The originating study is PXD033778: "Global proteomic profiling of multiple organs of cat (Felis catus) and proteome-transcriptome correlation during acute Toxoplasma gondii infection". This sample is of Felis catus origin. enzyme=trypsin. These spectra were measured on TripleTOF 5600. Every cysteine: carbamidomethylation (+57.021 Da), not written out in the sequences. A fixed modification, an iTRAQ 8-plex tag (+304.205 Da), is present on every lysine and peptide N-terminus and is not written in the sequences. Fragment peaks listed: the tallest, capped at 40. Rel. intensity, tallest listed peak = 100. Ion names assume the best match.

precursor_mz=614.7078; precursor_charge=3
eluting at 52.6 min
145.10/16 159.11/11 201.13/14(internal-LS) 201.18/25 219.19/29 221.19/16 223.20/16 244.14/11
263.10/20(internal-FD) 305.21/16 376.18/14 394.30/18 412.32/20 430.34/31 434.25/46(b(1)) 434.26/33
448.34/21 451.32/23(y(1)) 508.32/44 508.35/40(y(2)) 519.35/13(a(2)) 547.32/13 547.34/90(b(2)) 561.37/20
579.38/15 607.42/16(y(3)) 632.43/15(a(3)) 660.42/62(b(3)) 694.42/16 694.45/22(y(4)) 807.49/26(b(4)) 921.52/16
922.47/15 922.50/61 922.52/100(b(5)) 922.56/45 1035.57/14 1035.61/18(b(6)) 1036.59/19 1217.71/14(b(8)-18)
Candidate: EIIFDLLSVGK (99%)
Mods: only the fixed ones; Chemical formula: C72[13C]14H144N18[15N]2O23; Monoisotopic mass: 1841.1124 Da; Explained intensity: 48%; Bonds covered: 10 of 10; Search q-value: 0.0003; Organism: Felis catus; Order taken from the database: none